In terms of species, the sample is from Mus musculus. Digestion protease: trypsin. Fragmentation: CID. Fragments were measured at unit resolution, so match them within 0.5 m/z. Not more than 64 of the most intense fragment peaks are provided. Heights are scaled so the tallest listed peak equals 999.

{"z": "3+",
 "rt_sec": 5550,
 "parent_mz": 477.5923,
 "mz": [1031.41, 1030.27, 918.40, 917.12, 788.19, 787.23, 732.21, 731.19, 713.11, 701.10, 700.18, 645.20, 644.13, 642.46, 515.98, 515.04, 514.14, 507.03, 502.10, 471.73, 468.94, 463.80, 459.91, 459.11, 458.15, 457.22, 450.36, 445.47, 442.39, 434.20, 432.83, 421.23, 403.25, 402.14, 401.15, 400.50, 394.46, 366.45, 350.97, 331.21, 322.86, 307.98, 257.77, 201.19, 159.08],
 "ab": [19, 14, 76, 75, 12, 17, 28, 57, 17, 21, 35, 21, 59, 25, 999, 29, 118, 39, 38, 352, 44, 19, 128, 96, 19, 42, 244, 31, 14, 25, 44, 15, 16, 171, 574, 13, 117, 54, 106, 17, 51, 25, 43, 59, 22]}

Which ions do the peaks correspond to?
{"201.19": "y3++", "257.77": "y4++", "350.97": "y5++", "394.46": "y6++", "401.15": "y3", "402.14": "y3 13C", "450.36": "b5-H2O++", "459.11": "b5++", "471.73": "parent-H2O+++", "514.14": "y4", "515.04": "y4 13C", "515.98": "b6++", "644.13": "b3", "645.20": "b3 13C", "700.18": "y5", "731.19": "b4", "732.21": "b4 13C", "787.23": "y6"}

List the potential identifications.
(+229.16)-DIWSWIPER
Confidence in the match: 0.98
Also possible: none found